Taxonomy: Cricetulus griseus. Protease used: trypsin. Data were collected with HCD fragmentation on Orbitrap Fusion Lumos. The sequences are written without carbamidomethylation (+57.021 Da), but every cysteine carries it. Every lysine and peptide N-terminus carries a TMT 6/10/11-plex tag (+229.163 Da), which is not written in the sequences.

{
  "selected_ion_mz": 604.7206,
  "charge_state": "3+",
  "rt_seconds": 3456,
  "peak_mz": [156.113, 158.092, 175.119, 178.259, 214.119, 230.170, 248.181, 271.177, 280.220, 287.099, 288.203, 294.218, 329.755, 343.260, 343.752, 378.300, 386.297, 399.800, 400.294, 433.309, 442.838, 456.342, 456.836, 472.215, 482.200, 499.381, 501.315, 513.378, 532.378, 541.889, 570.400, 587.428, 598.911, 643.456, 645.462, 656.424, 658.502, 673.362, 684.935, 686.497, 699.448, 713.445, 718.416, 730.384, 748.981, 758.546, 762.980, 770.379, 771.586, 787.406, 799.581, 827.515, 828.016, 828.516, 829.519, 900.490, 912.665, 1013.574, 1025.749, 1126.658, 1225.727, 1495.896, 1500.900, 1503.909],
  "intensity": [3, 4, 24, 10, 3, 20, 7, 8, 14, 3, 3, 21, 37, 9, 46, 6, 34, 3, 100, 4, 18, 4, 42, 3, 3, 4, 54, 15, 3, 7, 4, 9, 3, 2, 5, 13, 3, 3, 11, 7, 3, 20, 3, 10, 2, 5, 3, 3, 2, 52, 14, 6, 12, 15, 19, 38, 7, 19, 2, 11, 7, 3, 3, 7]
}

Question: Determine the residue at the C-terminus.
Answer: Arginine (R)

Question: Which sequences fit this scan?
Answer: KVLIIGGGDGGVLR
Posterior probability: 0.99

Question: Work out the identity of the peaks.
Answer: 158.09 [y1-NH3+], 175.12 [y1+], 214.12 [int(GGV)], 230.17 [intact tag], 271.18 [y2-NH3+], 287.10 [int(GGGD)], 288.20 [y2+], 294.22 [b1++], 343.75 [b2++], 400.29 [b3++], 456.84 [b4++], 501.32 [y5+], 513.38 [b5++], 541.89 [b6++], 570.40 [b7++], 587.43 [b1+], 598.91 [b8++], 656.42 [b9++], 658.50 [a2+], 673.36 [y7+], 684.94 [b10++], 686.50 [b2+], 713.45 [b11++], 730.38 [y8+], 762.98 [b12++], 770.38 [y9-NH3+], 771.59 [a3+], 787.41 [y9+], 799.58 [b3+], 900.49 [y10+], 912.67 [b4+], 1013.57 [y11+], 1025.75 [b5+], 1126.66 [y12+], 1225.73 [y13+]

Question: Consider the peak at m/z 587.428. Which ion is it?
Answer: m/z 587.428 is labelled b1+, which refers to the first residue (K), charge 1+.

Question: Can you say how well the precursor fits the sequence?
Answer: Calculation gives m/z 604.7206, hence an error of +0.1 ppm.

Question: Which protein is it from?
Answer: Exosome complex component 10 (H671_2g6267, A0A061IDI5), residues 926 to 939; the same sequence is also encoded elsewhere (other genes: 2).

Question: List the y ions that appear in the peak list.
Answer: y1, y2, y5, y7, y8, y9, y10, y11, y12 and y13.